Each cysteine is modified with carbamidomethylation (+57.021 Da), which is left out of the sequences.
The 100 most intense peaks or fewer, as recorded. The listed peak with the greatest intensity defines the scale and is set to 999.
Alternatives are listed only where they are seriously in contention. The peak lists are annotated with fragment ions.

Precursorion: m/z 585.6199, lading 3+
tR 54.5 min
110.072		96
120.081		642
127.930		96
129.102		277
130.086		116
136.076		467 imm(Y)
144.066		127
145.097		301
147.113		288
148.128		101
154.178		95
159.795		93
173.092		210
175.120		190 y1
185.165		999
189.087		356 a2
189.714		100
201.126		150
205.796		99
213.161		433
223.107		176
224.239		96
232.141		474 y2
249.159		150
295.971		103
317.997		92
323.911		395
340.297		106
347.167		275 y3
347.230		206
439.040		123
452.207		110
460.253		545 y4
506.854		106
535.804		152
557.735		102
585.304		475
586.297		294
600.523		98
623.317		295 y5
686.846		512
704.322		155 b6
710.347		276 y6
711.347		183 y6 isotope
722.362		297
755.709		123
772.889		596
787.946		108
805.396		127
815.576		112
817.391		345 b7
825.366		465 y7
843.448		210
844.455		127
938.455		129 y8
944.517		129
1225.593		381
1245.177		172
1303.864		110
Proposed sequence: DTTEKELLDSYIDGR
Conf.: 99%
Competing matches: nothing close
Chemical formula: C74H119N19O30; Monoisotopic mass: 1753.8370 Da; Backbone bonds with an ion: 9 of 14; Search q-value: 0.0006; From protein: Prothrombin (F2, P19221); Location: 346-360; Organism: Mus musculus

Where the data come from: Sample: Mus musculus. Sample conditions: material: visceral (epididymal) adipose tissue explant secretome; treatment: exercise training; health: obese; medium: EX-CELL 325 PF CHO serum-free medium. The proteins had been digested by trypsin.